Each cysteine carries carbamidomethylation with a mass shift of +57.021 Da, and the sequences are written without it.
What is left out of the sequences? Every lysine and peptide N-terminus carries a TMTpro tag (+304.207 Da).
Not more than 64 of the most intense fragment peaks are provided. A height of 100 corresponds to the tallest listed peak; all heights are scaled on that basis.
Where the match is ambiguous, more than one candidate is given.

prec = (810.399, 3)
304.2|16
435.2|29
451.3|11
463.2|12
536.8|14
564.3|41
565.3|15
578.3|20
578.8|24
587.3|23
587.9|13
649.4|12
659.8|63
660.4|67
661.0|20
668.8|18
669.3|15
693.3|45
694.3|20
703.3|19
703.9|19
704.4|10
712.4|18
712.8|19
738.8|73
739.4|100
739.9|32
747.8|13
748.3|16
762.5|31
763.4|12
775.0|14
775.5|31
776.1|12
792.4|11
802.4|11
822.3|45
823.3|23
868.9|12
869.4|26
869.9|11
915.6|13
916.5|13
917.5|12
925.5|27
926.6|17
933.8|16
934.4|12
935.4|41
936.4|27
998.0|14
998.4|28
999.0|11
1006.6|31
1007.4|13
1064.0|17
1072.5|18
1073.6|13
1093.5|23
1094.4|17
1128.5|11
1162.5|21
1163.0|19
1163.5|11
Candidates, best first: {"ATTALYFTYSALEEEMER": "99%"}
Modifications: only the fixed ones
Elemental formula: C102[13C]7H166N22[15N]2O36S
Calculated mass: 2428.1793 Da
Share of listed intensity explained: 52%
Cleavages seen: 13 of 17
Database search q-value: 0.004
Source protein: Heme oxygenase 2 (HMOX2, P30519)
Organism: Homo sapiens
Observed mass: 2428.175 Da
Peptide ends: one end was not made by the enzyme
Assignments:
y2: 304.2
y3: 435.2
y4: 564.3
y4 M+1: 565.3
b3: 578.3
b4: 649.4
b9-H2O²⁺: 659.8
b9²⁺: 668.8
y5: 693.3
y5 M+1: 694.3
b10-H2O²⁺: 703.3
b10²⁺: 712.8
b11-H2O²⁺: 738.8
b5: 762.5
b5 M+1: 763.4
y6: 822.3
y6 M+1: 823.3
b13²⁺: 868.9
b6: 925.5
y7: 935.4
y7 M+1: 936.4
b15²⁺: 998.0
y8: 1006.6
y8 M+1: 1007.4
b16²⁺: 1064.0
b7: 1072.5
b7 M+1: 1073.6
y9: 1093.5
y9 M+1: 1094.4

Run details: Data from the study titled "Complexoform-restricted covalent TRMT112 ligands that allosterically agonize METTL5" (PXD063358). The material is from Homo sapiens. Digestion was done with trypsin. Fragmentation type: CID. MS2 resolution: low (0.5 m/z tolerance).